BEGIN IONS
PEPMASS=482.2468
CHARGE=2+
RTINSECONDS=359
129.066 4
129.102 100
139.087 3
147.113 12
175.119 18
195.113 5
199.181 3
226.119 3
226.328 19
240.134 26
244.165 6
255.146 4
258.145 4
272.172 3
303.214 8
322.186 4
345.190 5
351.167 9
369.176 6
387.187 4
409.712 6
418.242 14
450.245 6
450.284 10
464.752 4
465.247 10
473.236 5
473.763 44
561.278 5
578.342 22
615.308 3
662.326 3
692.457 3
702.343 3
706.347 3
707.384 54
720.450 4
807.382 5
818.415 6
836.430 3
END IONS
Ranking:
#1 RTVEESSR | 0.90
Mods: none
Formula: C37H66N14O16
Theoretical neutral mass: 962.4781 Da
Precursor mass error: +1.0 ppm
Protein match: MAGUK p55 subfamily member 2 (Mpp2, D3ZAA9)
Residues: 500-507
Measured neutral mass: 962.479 Da
Order taken from the database: V3-E5
Fragment ions:
ion	m/z
y(1)+	175.119
precursor-H2O++	473.236
b(5)+	615.308
b(6)+	702.343
y(6)+	706.347
y(7)+	807.382
Probable second peptide in the scan: EKEQFRK (2+), giving y(1)+ 147.113, b(2)+ 258.145, y(2)+ 303.214, b(3)+ 387.187, y(3)+ 450.284, y(4)+ 578.342, y(5)+ 707.384, b(6)+ 818.415

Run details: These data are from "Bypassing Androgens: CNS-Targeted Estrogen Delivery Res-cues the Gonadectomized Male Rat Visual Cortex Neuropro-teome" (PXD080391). The sample was obtained from Rattus norvegicus. Conditions of this sample: strain: Brown Norway; material: visual cortex. The digestion used trypsin. Tandem mass spectra were obtained on Orbitrap Exploris 480.